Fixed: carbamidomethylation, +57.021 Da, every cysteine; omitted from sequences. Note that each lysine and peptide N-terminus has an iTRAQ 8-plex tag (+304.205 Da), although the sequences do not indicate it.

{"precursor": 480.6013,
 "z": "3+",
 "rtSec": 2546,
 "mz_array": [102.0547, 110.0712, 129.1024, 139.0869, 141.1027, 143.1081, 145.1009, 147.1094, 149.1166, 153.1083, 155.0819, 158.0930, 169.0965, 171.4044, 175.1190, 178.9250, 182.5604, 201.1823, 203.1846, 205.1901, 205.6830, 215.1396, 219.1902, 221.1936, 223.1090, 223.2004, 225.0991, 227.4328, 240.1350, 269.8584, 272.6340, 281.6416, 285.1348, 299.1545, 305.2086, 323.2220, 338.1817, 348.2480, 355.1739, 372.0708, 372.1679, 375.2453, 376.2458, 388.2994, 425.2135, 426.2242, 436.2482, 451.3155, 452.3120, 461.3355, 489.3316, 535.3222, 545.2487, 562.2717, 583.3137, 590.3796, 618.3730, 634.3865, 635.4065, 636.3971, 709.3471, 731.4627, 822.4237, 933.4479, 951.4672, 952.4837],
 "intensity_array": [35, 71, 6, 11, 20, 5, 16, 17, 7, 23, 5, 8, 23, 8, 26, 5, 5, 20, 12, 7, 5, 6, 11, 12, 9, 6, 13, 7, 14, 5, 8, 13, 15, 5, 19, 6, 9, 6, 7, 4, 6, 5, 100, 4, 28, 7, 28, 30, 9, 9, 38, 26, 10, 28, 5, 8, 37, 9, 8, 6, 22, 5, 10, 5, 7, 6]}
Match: AIELFHSYR (secure, 99%)
PTMs: only the fixed ones
Error: -3.8 ppm
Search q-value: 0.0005
Stretches of unproven order: none
Peaks accounted for:
175.1190,y1
338.1817,y2
425.2135,y3
562.2717,y4
281.6416,y4(2+)
709.3471,y5
355.1739,y5(2+)
822.4237,y6
951.4672,y7
376.2458,b1
489.3316,b2
618.3730,b3
731.4627,b4
158.0930,y1-17
545.2487,y4-17
272.6340,y4-18(2+)
933.4479,y7-18
461.3355,a2
590.3796,a3
225.0991,HS internal
285.1348,FH internal
372.1679,FHS internal
102.0547,imm E
110.0712,imm H

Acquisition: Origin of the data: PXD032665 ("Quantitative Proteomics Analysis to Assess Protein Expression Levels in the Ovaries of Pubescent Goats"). The sample was taken from Capra hircus. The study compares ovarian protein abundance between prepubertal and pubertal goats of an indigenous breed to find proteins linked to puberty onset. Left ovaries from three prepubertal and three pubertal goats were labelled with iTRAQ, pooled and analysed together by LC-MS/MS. Conditions of this sample: strain: Anhui white goat; material: ovary; itraq mix: prepubertal and pubertal ovaries. enzyme=trypsin. The instrument in this experiment was Q Exactive HF.